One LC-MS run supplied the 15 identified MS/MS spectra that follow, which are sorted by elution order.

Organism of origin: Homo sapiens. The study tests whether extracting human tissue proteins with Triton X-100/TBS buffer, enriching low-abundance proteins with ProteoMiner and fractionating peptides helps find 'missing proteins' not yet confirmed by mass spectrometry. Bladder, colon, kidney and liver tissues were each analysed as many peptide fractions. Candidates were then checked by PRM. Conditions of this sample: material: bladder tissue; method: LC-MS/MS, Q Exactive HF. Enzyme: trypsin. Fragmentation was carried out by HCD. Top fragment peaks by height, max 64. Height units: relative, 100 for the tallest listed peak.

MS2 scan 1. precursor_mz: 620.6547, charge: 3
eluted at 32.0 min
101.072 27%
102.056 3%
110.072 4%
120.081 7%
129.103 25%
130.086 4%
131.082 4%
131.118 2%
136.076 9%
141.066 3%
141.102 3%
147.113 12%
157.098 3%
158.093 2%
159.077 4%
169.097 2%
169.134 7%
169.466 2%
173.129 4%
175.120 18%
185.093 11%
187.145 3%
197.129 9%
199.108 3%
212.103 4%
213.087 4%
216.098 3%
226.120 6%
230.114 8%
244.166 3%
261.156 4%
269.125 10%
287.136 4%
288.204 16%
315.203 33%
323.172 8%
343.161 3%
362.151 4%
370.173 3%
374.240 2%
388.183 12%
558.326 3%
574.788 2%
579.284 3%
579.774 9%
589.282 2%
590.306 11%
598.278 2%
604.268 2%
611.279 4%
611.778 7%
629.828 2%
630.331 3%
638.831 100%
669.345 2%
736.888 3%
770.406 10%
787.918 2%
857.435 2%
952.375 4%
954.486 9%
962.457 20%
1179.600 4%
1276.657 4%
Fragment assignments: 101.072: Imm-Q; 129.103: y1-H2O; 130.086: y1-NH3; 131.082: a2; 141.066: b2-H2O; 141.102: internal AP-CO; 147.113: y1; 157.098: internal PS-CO; 159.077: b2; 169.097: internal AP; 169.134: internal PV-CO; 185.093: internal PS; 197.129: internal PV; 199.108: internal TP; 212.103: internal QT-H2O; 213.087: internal PD; 216.098: internal SQ; 226.120: internal PGA; 230.114: internal QT; 269.125: b3-H2O; 287.136: b3; 315.203: y3; 323.172: internal PPGA; 370.173: b4-H2O; 388.183: b4; 558.326: y5; 590.306: y12²⁺; 629.828: y13-H2O²⁺; 630.331: y13-H2O²⁺+i; 638.831: y13²⁺; 736.888: y15²⁺; 770.406: y7; 857.435: y8; 954.486: y9; 1179.600: y12; 1276.657: y13
Candidates, best first:
- ASQTPVPPGAPSPDKDPAK (99%)
Molecular formula: C81H130N22O28

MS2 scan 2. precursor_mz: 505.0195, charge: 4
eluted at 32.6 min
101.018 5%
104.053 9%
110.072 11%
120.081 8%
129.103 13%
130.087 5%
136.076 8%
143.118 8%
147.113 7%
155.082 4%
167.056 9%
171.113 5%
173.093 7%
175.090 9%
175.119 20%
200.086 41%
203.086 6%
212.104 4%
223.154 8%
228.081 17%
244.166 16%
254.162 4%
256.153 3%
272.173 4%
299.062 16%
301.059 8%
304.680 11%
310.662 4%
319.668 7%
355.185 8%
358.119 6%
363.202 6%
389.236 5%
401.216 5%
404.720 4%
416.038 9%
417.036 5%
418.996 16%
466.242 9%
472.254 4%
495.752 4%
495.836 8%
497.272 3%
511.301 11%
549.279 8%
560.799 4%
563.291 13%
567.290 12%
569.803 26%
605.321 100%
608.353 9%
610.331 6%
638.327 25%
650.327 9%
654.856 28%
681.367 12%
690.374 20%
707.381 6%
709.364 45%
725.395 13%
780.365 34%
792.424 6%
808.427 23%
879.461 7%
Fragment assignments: 143.118: internal AV-CO; 155.082: internal PG; 171.113: internal AV; 173.093: internal TA; 175.119: y1; 254.162: b2; 310.662: b6-H2O²⁺; 319.668: b6²⁺; 355.185: b7²⁺; 363.202: y7²⁺; 401.216: y3; 404.720: b8²⁺; 466.242: b4; 472.254: y4; 495.752: b10-H2O²⁺; 549.279: b5-H2O; 560.799: y10-H2O²⁺; 567.290: b5; 569.803: y10²⁺; 605.321: y11²⁺; 610.331: y6-H2O; 638.327: b6; 654.856: y12²⁺; 681.367: y13-H2O²⁺; 690.374: y13²⁺; 707.381: y7-H2O; 709.364: b7; 725.395: y7; 808.427: b8
Candidates, best first:
- RPPDTAAVAEQRPGVAPER (99%)
Molecular formula: C85H141N29O28

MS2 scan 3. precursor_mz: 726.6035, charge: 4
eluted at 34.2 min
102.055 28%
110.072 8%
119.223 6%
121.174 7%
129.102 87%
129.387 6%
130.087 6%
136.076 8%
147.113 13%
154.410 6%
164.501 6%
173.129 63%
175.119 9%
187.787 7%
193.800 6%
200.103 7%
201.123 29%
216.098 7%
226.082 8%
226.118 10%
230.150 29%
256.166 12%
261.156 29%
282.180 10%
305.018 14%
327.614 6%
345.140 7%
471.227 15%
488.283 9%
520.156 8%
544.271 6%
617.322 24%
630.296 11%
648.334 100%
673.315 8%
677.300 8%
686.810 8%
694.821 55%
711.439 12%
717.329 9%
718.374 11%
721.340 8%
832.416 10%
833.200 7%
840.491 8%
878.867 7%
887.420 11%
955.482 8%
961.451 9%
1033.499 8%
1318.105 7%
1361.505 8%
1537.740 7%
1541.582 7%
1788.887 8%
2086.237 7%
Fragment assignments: 102.055: Imm-E; 129.102: y1-H2O; 130.087: y1-NH3; 147.113: y1; 173.129: a2; 201.123: b2; 261.156: y2; 282.180: internal PLA; 345.140: internal QSE; 488.283: y4; 617.322: y5; 711.439: b7; 718.374: y6; 832.416: y7; 961.451: y8
Candidates, best first:
- SLTKPLAENEEGEKQSEAENTEQVNK selected as M+1 (90%)
Molecular formula: C119H196N34O50

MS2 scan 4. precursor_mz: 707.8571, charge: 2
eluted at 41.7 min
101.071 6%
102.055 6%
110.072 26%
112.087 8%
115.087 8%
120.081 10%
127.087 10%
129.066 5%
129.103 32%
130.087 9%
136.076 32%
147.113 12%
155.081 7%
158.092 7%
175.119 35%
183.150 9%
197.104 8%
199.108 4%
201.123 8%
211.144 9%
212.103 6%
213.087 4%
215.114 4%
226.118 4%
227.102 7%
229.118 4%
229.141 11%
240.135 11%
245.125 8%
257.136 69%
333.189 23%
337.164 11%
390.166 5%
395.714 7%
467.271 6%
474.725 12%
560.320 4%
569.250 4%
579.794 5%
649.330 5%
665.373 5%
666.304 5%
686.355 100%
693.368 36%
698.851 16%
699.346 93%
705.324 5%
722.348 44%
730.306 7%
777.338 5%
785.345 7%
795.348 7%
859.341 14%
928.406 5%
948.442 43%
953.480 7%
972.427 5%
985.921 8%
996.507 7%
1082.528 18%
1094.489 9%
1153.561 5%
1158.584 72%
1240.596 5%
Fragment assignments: 102.055: Imm-E; 112.087: Imm-R-NH3; 136.076: Imm-Y; 158.092: y1-NH3; 175.119: y1; 183.150: internal PL-CO; 199.108: internal PE-CO; 211.144: internal PL; 227.102: internal PE; 229.141: a2; 245.125: y2-NH3; 257.136: b2; 333.189: y3; 337.164: b3-NH3; 390.166: internal EPY; 395.714: b7²⁺; 467.271: b4; 474.725: y8²⁺; 579.794: y10²⁺; 649.330: y11-NH3²⁺; 665.373: a6; 693.368: b6; 698.851: precursor-H2O²⁺; 699.346: precursor-NH3²⁺; 705.324: y6-NH3; 722.348: y6; 948.442: y8; 953.480: b8; 1082.528: b9; 1153.561: b10; 1158.584: y10; 1240.596: b11
Candidates, best first:
- [Carbamyl]-GRPLPEPYEASR (99%)
Molecular formula: C61H95N19O20

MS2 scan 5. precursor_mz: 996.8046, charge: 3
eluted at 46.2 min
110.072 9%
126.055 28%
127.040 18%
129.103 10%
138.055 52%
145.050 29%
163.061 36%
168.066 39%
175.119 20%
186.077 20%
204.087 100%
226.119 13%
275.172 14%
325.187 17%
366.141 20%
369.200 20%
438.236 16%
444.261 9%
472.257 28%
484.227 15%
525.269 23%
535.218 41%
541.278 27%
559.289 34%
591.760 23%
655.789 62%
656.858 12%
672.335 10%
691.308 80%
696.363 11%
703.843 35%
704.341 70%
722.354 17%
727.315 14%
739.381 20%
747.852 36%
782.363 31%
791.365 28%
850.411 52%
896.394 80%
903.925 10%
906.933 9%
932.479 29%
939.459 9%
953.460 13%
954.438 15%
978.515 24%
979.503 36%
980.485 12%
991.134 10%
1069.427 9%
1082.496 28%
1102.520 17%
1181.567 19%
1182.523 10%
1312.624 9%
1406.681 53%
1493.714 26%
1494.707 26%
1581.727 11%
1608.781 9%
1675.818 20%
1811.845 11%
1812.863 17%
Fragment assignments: 110.072: Imm-H; 175.119: y1; 325.187: internal PQV; 369.200: y3; 484.227: y4; 535.218: b8²⁺; 591.760: b9²⁺; 655.789: b10²⁺; 691.308: b11²⁺; 703.843: y12²⁺; 704.341: y12²⁺+i; 727.315: y6; 747.852: b12²⁺; 782.363: b13-H2O²⁺; 791.365: b13²⁺; 903.925: b15²⁺; 953.460: b16²⁺; 954.438: y8; 1069.427: b8; 1082.496: y9; 1181.567: y10; 1182.523: b9; 1406.681: y12; 1493.714: y13; 1494.707: b12; 1581.727: b13
Candidates, best first:
- RHC[Carbamidomethyl]AYEHDIQALSPQVQQVQDDGHR selected as M+1 (90%)
Molecular formula: C124H191N43O42S

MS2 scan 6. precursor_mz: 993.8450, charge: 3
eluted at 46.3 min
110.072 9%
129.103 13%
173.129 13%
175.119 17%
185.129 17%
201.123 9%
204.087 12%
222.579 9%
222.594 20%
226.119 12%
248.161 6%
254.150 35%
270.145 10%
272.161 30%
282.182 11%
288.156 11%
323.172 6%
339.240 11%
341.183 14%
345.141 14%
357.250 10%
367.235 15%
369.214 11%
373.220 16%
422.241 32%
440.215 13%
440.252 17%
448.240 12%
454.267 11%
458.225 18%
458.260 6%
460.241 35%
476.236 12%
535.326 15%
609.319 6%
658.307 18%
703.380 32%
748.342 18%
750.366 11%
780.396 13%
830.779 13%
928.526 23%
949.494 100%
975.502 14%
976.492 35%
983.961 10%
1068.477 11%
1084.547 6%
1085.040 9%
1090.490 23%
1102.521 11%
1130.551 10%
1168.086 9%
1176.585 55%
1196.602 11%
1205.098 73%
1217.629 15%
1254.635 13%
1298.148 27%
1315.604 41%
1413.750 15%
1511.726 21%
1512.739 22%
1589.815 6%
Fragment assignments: 129.103: y1-H2O; 185.129: b2; 248.161: y2; 254.150: b3-H2O; 270.145: internal SIS-H2O; 272.161: b3; 288.156: internal SIS; 341.183: internal SVGP; 367.235: b4-H2O; 454.267: b5-H2O; 458.260: y4-NH3; 703.380: y6; 928.526: y8; 1084.547: y20²⁺; 1085.040: y20²⁺+i; 1176.585: y22²⁺; 1205.098: y23²⁺; 1254.635: y24²⁺; 1298.148: y25²⁺; 1589.815: y14
Candidates, best first:
- LASISVGPSSSTTTTTTTTEQPKPMVQTK (90%)
Molecular formula: C125H215N33O48S

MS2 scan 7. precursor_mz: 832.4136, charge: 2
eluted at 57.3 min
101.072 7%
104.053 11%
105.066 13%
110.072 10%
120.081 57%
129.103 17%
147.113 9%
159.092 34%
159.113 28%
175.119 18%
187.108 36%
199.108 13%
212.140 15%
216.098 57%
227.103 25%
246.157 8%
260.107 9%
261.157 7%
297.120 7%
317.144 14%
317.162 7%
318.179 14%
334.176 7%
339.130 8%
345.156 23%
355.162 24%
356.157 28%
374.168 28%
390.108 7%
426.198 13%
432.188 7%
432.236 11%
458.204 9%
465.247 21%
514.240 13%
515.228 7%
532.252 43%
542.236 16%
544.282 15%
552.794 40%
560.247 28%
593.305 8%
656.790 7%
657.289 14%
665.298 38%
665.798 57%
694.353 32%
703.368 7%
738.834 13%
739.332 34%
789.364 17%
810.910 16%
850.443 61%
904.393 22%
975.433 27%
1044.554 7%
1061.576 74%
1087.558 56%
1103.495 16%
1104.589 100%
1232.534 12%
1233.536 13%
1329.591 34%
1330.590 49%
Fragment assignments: 101.072: Imm-Q; 120.081: Imm-F; 129.103: y1-H2O; 147.113: y1; 159.092: Imm-W; 216.098: b2; 261.157: y2; 317.144: b3; 318.179: y3; 345.156: internal TGW; 356.157: b4-H2O; 374.168: b4; 465.247: y4; 532.252: a5; 542.236: b5-H2O; 544.282: y10-NH3²⁺; 552.794: y10²⁺; 560.247: b5; 593.305: y5; 694.353: y6; 850.443: y8; 1087.558: y10-NH3; 1104.589: y10
Candidates, best first:
- SQTGWPR[Deamidated]GVTQFGNK (99%)
Molecular formula: C73H110N22O23

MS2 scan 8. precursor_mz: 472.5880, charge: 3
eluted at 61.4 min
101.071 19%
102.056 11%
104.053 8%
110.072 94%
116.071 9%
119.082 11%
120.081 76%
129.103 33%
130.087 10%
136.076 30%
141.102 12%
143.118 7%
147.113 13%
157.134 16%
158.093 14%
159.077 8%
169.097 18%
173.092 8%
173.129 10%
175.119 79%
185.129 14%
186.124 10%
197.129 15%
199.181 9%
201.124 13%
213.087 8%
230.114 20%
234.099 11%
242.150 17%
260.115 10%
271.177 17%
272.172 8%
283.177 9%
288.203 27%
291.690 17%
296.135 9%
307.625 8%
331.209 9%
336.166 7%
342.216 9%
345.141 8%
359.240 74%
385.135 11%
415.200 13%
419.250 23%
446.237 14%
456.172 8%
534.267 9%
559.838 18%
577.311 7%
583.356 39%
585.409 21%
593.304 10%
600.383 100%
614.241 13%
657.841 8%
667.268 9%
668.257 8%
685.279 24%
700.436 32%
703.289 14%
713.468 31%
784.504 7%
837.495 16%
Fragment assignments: 101.071: Imm-Q; 102.056: Imm-E; 157.134: internal AL-CO; 158.093: y1-NH3; 173.092: internal TA; 175.119: y1; 185.129: internal AL; 213.087: b2-NH3; 230.114: b2; 242.150: internal LQ; 271.177: y2-NH3; 288.203: y2; 342.216: y3-NH3; 345.141: b3; 359.240: y3; 385.135: b4-NH3; 583.356: y5-NH3; 600.383: y5; 614.241: b6-H2O; 685.279: b7-H2O; 703.289: b7; 713.468: y6; 784.504: y7
Candidates, best first:
- TQDGETALQLAIR (99%)
Molecular formula: C59H102N18O22

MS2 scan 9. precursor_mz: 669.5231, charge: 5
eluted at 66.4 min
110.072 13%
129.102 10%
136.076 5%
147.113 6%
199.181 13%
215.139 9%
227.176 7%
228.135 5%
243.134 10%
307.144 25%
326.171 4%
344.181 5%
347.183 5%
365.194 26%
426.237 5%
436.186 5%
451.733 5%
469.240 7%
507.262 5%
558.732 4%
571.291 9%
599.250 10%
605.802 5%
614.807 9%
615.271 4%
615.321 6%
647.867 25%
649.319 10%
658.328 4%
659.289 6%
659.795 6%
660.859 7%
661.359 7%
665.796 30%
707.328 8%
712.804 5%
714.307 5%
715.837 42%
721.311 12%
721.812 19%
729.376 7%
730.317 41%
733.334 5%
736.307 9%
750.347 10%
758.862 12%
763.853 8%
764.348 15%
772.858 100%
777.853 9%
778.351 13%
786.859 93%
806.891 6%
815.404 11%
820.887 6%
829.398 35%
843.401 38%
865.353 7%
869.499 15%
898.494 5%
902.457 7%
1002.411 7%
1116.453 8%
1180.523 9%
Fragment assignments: 110.072: Imm-H; 129.102: y1-H2O; 136.076: Imm-Y; 147.113: y1; 199.181: internal II-CO; 215.139: internal TL; 227.176: internal II; 228.135: b2; 243.134: internal IE; 307.144: y2; 326.171: internal IET-H2O; 344.181: internal IET; 347.183: b3-H2O; 365.194: b3; 436.186: y3; 507.262: b9²⁺; 558.732: y8²⁺; 571.291: b10²⁺; 599.250: y4; 605.802: b11-H2O²⁺; 614.807: b11²⁺; 615.271: y9²⁺; 649.319: b12-H2O²⁺; 658.328: b12²⁺; 665.796: y10²⁺; 707.328: b13-NH3²⁺; 715.837: b13²⁺; 721.311: y11-H2O²⁺; 721.812: y11-H2O²⁺+i; 730.317: y11²⁺; 736.307: y5; 763.853: b14-H2O²⁺; 764.348: b14-NH3²⁺; 772.858: b14²⁺; 777.853: y12-H2O²⁺; 778.351: y12-NH3²⁺; 786.859: y12²⁺; 820.887: b15-NH3²⁺; 829.398: b15²⁺; 843.401: y13²⁺; 865.353: y6; 898.494: b8; 1002.411: y7; 1116.453: y8
Candidates, best first:
- LNHPVTHVDQSSDNIIIETLNHEHYEC[Carbamidomethyl]K selected as M+1 (90%)
Molecular formula: C143H220N42O49S

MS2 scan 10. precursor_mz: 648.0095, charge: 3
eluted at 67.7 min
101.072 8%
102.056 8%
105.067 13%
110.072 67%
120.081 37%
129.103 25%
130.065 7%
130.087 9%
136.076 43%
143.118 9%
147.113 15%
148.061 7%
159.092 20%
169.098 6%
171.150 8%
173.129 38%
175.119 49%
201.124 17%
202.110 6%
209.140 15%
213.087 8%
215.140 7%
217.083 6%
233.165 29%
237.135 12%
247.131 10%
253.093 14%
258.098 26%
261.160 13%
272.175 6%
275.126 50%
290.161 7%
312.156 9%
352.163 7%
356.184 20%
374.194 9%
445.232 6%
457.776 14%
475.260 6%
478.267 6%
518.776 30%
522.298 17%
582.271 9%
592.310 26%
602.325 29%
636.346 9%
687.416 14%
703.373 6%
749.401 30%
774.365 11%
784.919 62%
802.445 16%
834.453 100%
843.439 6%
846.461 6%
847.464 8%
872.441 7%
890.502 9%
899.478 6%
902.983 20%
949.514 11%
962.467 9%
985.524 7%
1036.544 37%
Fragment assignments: 102.056: Imm-E; 110.072: Imm-H; 175.119: y1; 247.131: a2; 275.126: b2; 356.184: b3-H2O; 374.194: b3; 445.232: b4; 457.776: y7²⁺; 522.298: y8²⁺; 602.325: y15³⁺; 749.401: y12²⁺; 784.919: y13²⁺; 834.453: y14²⁺; 902.983: y15²⁺
Candidates, best first:
- HHVAPELDELRLELDR (99%)
Molecular formula: C84H136N26O27

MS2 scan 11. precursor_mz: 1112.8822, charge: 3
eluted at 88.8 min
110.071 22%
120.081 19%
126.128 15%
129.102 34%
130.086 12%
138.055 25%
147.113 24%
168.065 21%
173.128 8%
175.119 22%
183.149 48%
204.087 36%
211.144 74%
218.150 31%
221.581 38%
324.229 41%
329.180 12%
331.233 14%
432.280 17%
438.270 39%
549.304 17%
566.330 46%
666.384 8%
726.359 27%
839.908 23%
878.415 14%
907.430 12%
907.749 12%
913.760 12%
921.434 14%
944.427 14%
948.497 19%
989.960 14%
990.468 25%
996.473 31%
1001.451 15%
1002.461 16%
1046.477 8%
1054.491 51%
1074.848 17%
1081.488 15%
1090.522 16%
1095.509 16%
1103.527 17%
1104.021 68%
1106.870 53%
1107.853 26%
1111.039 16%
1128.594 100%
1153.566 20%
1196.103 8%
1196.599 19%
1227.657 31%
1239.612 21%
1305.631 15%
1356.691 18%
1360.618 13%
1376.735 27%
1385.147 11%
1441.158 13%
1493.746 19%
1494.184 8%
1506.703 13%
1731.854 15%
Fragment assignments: 110.071: Imm-H; 120.081: Imm-F; 129.102: y1-H2O; 130.086: y1-NH3; 147.113: y1; 218.150: y2; 331.233: y3; 432.280: y4; 666.384: y6; 1046.477: b18-H2O²⁺; 1054.491: y18²⁺; 1106.870: precursor-H2O³⁺; 1111.039: y19²⁺; 1128.594: y10; 1196.103: y21²⁺; 1196.599: y21²⁺+i; 1227.657: y11; 1239.612: y22²⁺; 1356.691: y12; 1385.147: y24²⁺; 1493.746: y13
Candidates, best first:
- [Acetyl]-LGLNQC[Carbamidomethyl]MSGIINHEAYHEVPYTTSFTLAK (90%)
Molecular formula: C148H226N38O46S2

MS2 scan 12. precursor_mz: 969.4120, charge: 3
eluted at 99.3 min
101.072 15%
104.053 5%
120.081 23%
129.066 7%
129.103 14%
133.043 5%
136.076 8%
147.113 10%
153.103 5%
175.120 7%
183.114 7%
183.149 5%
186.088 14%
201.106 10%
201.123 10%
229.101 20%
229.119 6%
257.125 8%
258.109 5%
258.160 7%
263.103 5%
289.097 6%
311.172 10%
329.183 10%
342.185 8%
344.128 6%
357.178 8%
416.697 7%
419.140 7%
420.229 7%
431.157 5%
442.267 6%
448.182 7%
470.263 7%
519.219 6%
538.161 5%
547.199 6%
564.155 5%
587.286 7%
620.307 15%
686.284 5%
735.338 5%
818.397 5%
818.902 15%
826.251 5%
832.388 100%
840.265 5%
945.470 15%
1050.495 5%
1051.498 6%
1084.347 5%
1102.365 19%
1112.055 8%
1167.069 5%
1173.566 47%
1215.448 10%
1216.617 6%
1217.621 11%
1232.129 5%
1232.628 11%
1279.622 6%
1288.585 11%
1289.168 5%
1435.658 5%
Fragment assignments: 101.072: Imm-Q; 104.053: Imm-M; 120.081: Imm-F; 129.066: internal AG; 129.103: y1-H2O; 133.043: Imm-C(cam); 147.113: y1; 186.088: internal GQ; 201.106: internal PM-CO; 201.123: internal DI-CO; 229.101: internal PM; 229.119: internal DI; 257.125: internal AGQ; 263.103: internal DF; 289.097: internal C[Carbamidomethyl]Q; 342.185: internal PMI; 344.128: internal DPM; 357.178: internal DIAG; 416.697: y7²⁺; 419.140: b3-H2O; 420.229: y3; 448.182: internal GQFD; 538.161: internal C[Carbamidomethyl]DFD; 547.199: b4-H2O; 564.155: internal C[Carbamidomethyl]QC[Carbamidomethyl]D; 587.286: y10²⁺; 620.307: y5; 686.284: internal PDAEC[Carbamidomethyl]L; 735.338: y6; 832.388: y7; 840.265: b6; 945.470: y8; 1084.347: b8-H2O; 1102.365: b8; 1173.566: y10; 1215.448: b9; 1288.585: y11; 1435.658: y12
Candidates, best first:
- EFC[Carbamidomethyl]QC[Carbamidomethyl]DFDIAGQFDPMIPDAEC[Carbamidomethyl]LK (99%)
Molecular formula: C125H184N30O42S4

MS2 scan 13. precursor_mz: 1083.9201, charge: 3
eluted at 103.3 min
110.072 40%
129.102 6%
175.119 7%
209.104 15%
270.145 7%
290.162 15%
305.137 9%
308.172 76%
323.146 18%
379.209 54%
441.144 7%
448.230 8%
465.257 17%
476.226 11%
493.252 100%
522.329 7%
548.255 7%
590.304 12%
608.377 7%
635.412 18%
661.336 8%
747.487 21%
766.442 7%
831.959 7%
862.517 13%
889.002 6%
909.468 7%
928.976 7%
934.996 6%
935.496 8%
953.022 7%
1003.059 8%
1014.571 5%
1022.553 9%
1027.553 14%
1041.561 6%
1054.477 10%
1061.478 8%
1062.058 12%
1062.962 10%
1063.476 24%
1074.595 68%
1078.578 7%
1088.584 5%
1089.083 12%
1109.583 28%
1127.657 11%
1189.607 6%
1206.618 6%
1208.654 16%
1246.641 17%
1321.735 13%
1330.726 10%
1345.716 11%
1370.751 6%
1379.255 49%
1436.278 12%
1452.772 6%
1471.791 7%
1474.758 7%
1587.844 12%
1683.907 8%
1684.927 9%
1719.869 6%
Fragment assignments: 110.072: Imm-H; 129.102: y1-H2O; 209.104: internal HA; 290.162: b3-H2O; 308.172: b3; 323.146: internal HAN; 379.209: b4; 465.257: a5; 476.226: b5-NH3; 493.252: b5; 522.329: internal PPTLL; 590.304: b6; 635.412: internal PPTLLL; 747.487: y6; 766.442: b15²⁺; 831.959: b16²⁺; 862.517: y7; 953.022: b18²⁺; 1014.571: b10; 1022.553: b20-NH3²⁺; 1062.058: y19²⁺; 1074.595: y9; 1088.584: b21²⁺; 1089.083: b21²⁺+i; 1109.583: y20-H2O²⁺; 1127.657: b11; 1246.641: y11; 1321.735: y24-H2O²⁺; 1330.726: y24²⁺; 1345.716: y12; 1370.751: y25-NH3²⁺; 1379.255: y25²⁺; 1436.278: y26²⁺; 1471.791: y27²⁺; 1474.758: y13; 1587.844: y14
Candidates, best first:
- AVHANPPTLLLPVAHMLEVGDPDDLAFLRK (99%)
Molecular formula: C148H237N39O41S
Probably co-isolated: LSVPATFMLVSLDEGPGPPIK (2+), giving 608.377: y6; 909.468: y9; 1208.654: y12; 1452.772: y14

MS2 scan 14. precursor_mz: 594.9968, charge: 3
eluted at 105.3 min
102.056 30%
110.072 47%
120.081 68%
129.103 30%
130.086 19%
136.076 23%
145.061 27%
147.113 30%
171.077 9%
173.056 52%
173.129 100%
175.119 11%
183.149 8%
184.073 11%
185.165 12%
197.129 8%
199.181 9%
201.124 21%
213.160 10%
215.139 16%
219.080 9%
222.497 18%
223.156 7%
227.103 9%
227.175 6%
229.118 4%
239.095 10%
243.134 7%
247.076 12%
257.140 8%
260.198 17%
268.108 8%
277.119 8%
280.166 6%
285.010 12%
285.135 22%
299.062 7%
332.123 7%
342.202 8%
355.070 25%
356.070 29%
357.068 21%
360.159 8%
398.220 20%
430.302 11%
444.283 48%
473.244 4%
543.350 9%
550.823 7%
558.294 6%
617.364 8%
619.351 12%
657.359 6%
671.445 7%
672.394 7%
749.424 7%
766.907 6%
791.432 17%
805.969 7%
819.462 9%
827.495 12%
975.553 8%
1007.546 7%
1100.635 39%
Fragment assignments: 102.056: Imm-E; 110.072: Imm-H; 120.081: Imm-F; 129.103: y1-H2O; 130.086: y1-NH3; 145.061: a1; 147.113: y1; 173.056: b1; 260.198: y2; 398.220: internal LFH; 444.283: y4; 473.244: internal FEVP; 543.350: y5; 550.823: y10²⁺; 558.294: internal PALFE; 619.351: y11²⁺; 657.359: internal PALFEV; 672.394: y6; 749.424: y13²⁺; 805.969: y14²⁺; 819.462: y7; 1100.635: y10
Candidates, best first:
- [Carbamyl]-ELLFHPALFEVPSLK (99%)
Molecular formula: C86H131N19O22

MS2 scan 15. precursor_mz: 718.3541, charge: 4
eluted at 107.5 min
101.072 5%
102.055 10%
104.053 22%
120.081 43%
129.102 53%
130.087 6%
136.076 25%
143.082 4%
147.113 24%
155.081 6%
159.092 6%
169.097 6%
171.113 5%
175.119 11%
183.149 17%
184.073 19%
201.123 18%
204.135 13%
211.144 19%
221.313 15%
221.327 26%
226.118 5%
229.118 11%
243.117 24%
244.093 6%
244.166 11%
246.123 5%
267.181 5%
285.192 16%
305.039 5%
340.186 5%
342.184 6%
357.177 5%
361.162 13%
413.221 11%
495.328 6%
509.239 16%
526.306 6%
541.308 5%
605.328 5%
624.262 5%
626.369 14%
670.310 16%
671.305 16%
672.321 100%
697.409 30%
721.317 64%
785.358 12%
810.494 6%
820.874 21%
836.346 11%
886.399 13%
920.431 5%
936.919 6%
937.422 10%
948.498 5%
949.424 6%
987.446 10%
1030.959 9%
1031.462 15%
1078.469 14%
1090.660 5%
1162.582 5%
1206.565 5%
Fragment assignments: 102.055: Imm-E; 104.053: Imm-M; 120.081: Imm-F; 129.102: y1-H2O; 130.087: y1-NH3; 147.113: y1; 183.149: internal LP-CO; 201.123: internal LS; 204.135: y2; 211.144: internal LP; 229.118: internal LD; 267.181: b2-H2O; 285.192: b2; 342.184: internal PLM; 361.162: y7²⁺; 413.221: internal PLMA; 495.328: b4; 509.239: y5; 526.306: internal PLMAL; 541.308: b10-H2O²⁺; 624.262: y6; 626.369: b5; 697.409: b6; 721.317: y7; 785.358: y14²⁺; 810.494: b7; 820.874: y15²⁺; 836.346: y8; 886.399: y16²⁺; 936.919: y17²⁺; 937.422: y17²⁺+i; 949.424: y9; 987.446: y18²⁺; 1030.959: y19²⁺; 1031.462: y19²⁺+i; 1078.469: y10; 1206.565: y11
Candidates, best first:
- [Carbamyl]-KLPLMALSTTMAESFKELDPDSSMGK (99%)
Molecular formula: C123H204N30O42S3